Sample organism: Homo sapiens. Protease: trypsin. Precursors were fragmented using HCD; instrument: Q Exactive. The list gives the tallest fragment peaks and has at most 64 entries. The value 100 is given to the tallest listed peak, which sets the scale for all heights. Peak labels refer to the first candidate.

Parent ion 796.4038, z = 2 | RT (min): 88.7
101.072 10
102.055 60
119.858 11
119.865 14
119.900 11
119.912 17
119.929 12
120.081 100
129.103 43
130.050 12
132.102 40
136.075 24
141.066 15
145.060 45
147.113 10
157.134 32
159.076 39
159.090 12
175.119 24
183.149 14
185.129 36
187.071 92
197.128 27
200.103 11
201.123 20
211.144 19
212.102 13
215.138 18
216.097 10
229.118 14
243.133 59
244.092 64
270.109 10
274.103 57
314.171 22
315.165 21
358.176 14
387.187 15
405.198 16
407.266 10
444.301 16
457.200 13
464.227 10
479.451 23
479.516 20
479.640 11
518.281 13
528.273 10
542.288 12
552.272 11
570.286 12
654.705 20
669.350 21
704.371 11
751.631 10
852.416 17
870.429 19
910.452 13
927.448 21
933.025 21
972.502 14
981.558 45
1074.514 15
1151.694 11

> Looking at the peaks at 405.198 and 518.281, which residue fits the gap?
The gap equals 113.083 and corresponds to leucine or isoleucine (L/I), which has a residue mass of 113.084.

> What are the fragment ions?
132.102 [y1 +L]; 405.198 [y4 +SGE]; 518.281 [y5 +L]; 187.071 [b2 +DA]; 244.092 [b3 +G]; 457.200 [b6 +VGG]; 570.286 [b7 +L]; 870.429 [b10 +TQA]; 927.448 [b11 +G]; 1074.514 [b12 +F]; 243.133 [y2-H2O]; 387.187 [y4-H2O]; 704.371 [y7-H2O]; 552.272 [b7-H2O]; 852.416 [b10-H2O]; 159.076 [a2]; 216.097 [a3]; 542.288 [a7]; 274.103 [SGE internal]; 101.072 [immonium Q]; 102.055 [immonium E]; 120.081 [immonium F]

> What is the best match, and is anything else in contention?
DAGVGGLTQAGFLSGEL, 0.99

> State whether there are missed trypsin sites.
No site was missed.

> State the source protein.
Transcription factor E2-alpha (TCF3, P15923), residues 114 to 130.